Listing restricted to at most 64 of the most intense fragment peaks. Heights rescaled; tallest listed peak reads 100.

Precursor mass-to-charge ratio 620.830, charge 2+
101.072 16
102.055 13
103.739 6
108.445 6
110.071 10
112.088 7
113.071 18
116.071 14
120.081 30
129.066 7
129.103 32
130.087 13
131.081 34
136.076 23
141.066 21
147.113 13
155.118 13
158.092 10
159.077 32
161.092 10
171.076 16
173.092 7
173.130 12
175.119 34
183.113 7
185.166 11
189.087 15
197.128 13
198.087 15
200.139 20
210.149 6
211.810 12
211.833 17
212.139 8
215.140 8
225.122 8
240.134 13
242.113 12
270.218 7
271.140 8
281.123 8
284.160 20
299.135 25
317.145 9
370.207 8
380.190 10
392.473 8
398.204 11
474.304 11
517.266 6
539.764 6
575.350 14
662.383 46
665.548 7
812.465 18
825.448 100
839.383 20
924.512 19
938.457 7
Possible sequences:
#1 GTGTVYSTSVIR: 99%
Modified residues: none; Monoisotopic mass: 1239.6459 Da; Intensity explained: 48%; Precursor neutral mass: 1239.645 Da; Residues whose order the peaks leave open: G1-T2, G3-T4, S9-I11
Annotation:
112.088	immonium R-NH3
131.081	a2+
136.076	immonium Y
141.066	b2-H2O+
158.092	y1-NH3+
159.077	b2+
161.092	internal-ST-CO
171.076	internal-ST-H2O
175.119	y1+
189.087	internal-ST
198.087	b3-H2O+
299.135	b4-H2O+
317.145	b4+
398.204	b5-H2O+
474.304	y4+
575.350	y5+
662.383	y6+
825.448	y7+
924.512	y8+

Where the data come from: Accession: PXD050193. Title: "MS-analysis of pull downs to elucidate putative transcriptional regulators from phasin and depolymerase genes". The sample material stems from Cupriavidus necator H16. The sample: strain: Re2058/pCB113 (derived from H16); material: promoter pull-down eluate from crude protein extract; medium: mineral salts medium with canola oil and urea; treatment: promoter DNA pull-down. The digestion used trypsin. The experiment used Q Exactive HF as its mass spectrometer. Fragment peaks have been charge-reduced to 1+ wherever their charge could be determined.